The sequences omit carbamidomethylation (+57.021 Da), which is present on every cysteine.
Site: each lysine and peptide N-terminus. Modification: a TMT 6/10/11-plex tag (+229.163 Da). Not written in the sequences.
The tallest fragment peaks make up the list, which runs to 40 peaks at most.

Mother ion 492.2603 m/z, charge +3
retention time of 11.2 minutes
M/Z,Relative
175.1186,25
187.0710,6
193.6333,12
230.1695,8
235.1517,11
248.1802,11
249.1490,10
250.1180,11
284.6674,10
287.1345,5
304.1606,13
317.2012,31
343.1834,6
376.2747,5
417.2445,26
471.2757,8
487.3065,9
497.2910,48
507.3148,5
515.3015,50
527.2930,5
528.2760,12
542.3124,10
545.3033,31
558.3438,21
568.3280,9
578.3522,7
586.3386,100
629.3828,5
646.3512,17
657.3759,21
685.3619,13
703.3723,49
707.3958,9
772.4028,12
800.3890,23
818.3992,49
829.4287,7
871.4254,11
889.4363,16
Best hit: SPTAADGTQLER (very strong, 99%)
Elemental formula: C58[13C]4H104N17[15N]O23; Precursor error: -2.4 ppm; Protein: Elongation factor 2 (CTHT_0033570, G0S5T7); Residues: 262-273; Species: Chaetomium thermophilum; Order taken from the database: P2-T3
Marked peaks: 175.1186 [y_1] | 187.0710 [internal AD] | 230.1695 [whole tag] | 287.1345 [y_2-NH3] | 304.1606 [y_2] | 317.2012 [b_1] | 343.1834 [y_6-H2O++] | 417.2445 [y_3] | 487.3065 [a_3] | 497.2910 [b_3-H2O] | 515.3015 [b_3] | 527.2930 [y_4-H2O] | 528.2760 [y_4-NH3] | 545.3033 [y_4] | 558.3438 [a_4] | 568.3280 [b_4-H2O] | 586.3386 [b_4] | 629.3828 [a_5] | 646.3512 [y_5] | 657.3759 [b_5] | 685.3619 [y_6-H2O] | 703.3723 [y_6] | 772.4028 [b_6] | 800.3890 [y_7-H2O] | 818.3992 [y_7] | 829.4287 [b_7] | 871.4254 [y_8-H2O] | 889.4363 [y_8]

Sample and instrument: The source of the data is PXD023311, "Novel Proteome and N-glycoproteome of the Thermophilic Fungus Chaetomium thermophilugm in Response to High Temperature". The sample under study is from Thermochaetoides thermophila. Digestion protease: trypsin. Acquisition details: instrument Q Exactive Plus, fragmentation HCD.